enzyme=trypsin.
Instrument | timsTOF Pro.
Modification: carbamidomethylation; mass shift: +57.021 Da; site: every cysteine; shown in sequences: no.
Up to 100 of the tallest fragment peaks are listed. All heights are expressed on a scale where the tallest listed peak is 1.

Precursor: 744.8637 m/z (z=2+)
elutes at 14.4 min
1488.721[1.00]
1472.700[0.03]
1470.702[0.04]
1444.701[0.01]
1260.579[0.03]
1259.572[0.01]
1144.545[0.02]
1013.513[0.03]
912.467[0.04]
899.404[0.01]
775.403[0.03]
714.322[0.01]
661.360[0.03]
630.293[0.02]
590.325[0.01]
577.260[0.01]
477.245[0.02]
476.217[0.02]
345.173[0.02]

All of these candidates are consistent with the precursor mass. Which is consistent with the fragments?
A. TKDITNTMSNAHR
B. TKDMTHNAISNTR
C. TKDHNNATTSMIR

B (TKDMTHNAISNTR).

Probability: 99%
Fragment assignments:
m/z 1488.72: parent
m/z 912.47: y8
m/z 1013.51: y9
m/z 775.40: y7
m/z 661.36: y6
m/z 345.17: b3
m/z 477.25: y4
m/z 1144.55: y10
m/z 630.29: y11^2+
m/z 476.22: b4
m/z 899.40: b8
m/z 714.32: b6
m/z 1259.57: y11
m/z 577.26: b5
m/z 590.33: y5